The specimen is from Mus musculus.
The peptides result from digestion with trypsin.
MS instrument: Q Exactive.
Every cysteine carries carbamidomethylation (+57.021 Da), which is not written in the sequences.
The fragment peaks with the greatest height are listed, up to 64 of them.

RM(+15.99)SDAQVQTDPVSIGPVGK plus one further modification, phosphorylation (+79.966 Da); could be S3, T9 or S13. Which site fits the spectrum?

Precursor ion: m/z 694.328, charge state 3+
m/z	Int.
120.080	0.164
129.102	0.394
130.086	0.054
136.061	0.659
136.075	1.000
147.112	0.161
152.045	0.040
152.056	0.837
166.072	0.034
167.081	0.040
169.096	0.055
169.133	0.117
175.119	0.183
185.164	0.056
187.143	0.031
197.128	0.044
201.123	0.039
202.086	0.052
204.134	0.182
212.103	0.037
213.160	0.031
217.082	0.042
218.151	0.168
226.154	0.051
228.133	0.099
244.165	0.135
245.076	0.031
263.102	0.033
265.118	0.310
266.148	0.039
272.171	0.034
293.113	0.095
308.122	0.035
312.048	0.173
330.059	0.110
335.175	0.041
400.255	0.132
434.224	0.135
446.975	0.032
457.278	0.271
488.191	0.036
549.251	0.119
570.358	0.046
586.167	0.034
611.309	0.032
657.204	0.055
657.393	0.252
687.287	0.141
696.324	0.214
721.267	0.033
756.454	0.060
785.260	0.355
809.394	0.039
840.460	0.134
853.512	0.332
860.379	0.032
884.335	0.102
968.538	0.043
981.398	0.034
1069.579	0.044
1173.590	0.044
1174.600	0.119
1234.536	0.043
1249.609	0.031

The site is S3: RM(+15.99)S(+79.97)DAQVQTDPVSIGPVGK. b5 at 657.204, b6 at 785.260 and b7 at 884.335 can be explained by S3 but not by T9. There is a fit between y7 at 657.393, b6 at 785.260 and y9 at 853.512 and S3, and none between y7 at 657.393, b6 at 785.260 and y9 at 853.512 and S13.

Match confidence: 99%
Ion assignments: 129.102 [y1-H2O]; 785.260 [b6]; 853.512 [y9]; 457.278 [y5]; 657.393 [y7]; 204.134 [y2]; 147.112 [y1]; 687.287 [b6-H3PO4]; 400.255 [y4]; 884.335 [b7]; 756.454 [y8]; 657.204 [b5]; 130.086 [y1-NH3]; 570.358 [y6]; 1069.579 [y11]; 968.538 [y10]; 488.191 [b4-H3PO4]; 586.167 [b4]; 721.267 [b6-CH4SO]